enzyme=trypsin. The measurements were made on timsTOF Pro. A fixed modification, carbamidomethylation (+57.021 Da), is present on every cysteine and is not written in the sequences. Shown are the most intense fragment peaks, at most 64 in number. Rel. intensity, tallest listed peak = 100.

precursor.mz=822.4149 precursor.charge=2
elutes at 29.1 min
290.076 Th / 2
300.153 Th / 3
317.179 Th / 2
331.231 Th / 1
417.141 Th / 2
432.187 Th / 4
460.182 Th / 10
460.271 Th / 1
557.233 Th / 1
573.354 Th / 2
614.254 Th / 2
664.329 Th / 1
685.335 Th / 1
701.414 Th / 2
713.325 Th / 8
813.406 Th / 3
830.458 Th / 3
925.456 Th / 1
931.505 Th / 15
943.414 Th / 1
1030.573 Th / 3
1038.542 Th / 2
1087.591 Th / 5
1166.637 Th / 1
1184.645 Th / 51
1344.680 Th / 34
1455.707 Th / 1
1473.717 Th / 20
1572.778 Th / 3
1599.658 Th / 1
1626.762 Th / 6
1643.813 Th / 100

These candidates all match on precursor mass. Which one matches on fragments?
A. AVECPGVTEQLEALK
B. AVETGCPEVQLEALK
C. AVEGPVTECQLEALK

(A)
Matched b and y ions by option: 18 for A, 9 for B and 9 for C.

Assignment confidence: 99%
Identified fragments: EC internal 290.08 | b(3)+ 300.15 | y(3)+ 331.23 | a(4)+ 432.19 | b(4)+ 460.18 | y(4)+ 460.27 | b(5)+ 557.23 | y(5)+ 573.35 | b(6)+ 614.25 | y(12)-NH3++ 664.33 | y(6)+ 701.41 | b(7)+ 713.33 | p-H2O++ 813.41 | y(7)+ 830.46 | y(8)+ 931.51 | b(9)+ 943.41 | y(9)+ 1030.57 | y(10)+ 1087.59 | y(11)-H2O+ 1166.64 | y(11)+ 1184.65 | y(12)+ 1344.68 | y(13)-H2O+ 1455.71 | y(13)+ 1473.72 | y(14)+ 1572.78 | p+ 1643.81